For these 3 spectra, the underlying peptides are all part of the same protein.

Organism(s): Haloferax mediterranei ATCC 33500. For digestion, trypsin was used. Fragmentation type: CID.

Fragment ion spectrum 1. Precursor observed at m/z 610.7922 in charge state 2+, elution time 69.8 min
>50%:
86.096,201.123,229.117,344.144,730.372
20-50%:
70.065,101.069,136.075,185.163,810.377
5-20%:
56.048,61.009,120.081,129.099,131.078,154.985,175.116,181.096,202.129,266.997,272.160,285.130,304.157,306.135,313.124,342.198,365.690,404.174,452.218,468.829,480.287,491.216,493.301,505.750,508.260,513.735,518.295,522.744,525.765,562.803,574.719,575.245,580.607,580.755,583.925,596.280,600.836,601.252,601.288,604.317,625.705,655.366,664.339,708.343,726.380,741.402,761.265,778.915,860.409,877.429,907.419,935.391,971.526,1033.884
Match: DLDFPTLDER
Assignment confidence: 99%
Could also be: -
Fragment annotation: 229.117 b(2) | 730.372 y(6) | 86.096 imm L/I | 201.123 a(2) | 344.144 b(3) | 70.065 imm P | 491.216 b(4) | 120.081 imm F | 860.409 y(7)-NH3 | 175.116 y(1) | 202.129 a(2) isotope | 877.429 y(7) | 365.690 y(6)++ | 304.157 y(2)

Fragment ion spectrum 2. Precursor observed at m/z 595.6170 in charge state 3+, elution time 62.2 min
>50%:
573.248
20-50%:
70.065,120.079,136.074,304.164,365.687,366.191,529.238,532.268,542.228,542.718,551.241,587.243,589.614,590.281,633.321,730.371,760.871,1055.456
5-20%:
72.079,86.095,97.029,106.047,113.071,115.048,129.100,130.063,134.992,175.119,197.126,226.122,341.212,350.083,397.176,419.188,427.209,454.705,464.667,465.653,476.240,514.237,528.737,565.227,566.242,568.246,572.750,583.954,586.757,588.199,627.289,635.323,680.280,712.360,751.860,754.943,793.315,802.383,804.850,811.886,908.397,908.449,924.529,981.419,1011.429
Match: YTGDKDLDFPTLDER
Assignment confidence: 99%
Could also be: -
Fragment annotation: 730.371 y(6) | 136.074 imm Y | 304.164 y(2) | 70.065 imm P | 760.871 y(13)++ | 589.614 p-H2O+++ | 532.268 y(4) | 365.687 y(6)++ | 120.079 imm F | 633.321 y(5) | 1055.456 b(9) | 751.860 y(13)-H2O++ | 712.360 y(6)-H2O | 908.397 b(8) | 86.095 imm L/I | 680.280 b(6) | 454.705 b(8)++ | 419.188 y(3) | 568.246 b(10)-NH3++ | 802.383 y(14)-H2O++ | 175.119 y(1) | 627.289 b(11)++

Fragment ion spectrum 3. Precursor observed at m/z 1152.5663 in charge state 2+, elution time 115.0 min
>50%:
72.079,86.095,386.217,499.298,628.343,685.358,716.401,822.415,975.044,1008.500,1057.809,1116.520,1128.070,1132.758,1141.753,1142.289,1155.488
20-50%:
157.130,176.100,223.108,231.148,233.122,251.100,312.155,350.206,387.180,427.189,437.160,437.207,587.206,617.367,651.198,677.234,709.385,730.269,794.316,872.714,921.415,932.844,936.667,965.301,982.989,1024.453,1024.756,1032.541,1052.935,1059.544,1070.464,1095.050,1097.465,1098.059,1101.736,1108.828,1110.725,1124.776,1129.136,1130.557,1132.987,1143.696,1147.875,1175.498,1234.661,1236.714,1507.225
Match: DASYEEVLYLLWHGELPNR
Assignment confidence: 99%
Could also be: -
Fragment annotation: 386.217 y(3) | 628.343 y(5) | 499.298 y(4) | 1008.500 y(8) | 685.358 y(6) | 86.095 imm L/I | 72.079 imm V | 822.415 y(7) | 437.160 b(4) | 1095.050 y(18)++ | 794.316 b(7) | 1059.544 y(17)++ | 1234.661 y(10) | 677.234 b(6)-H2O | 1070.464 b(9)

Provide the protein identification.
Citrate synthase (citZ, I3R1Q7).

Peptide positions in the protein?
DASYEEVLYLLWHGELPNR (42-60), YTGDKDLDFPTLDER (365-379), DLDFPTLDER (370-379).

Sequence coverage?
They account for 34 of the protein's 379 residues (9%).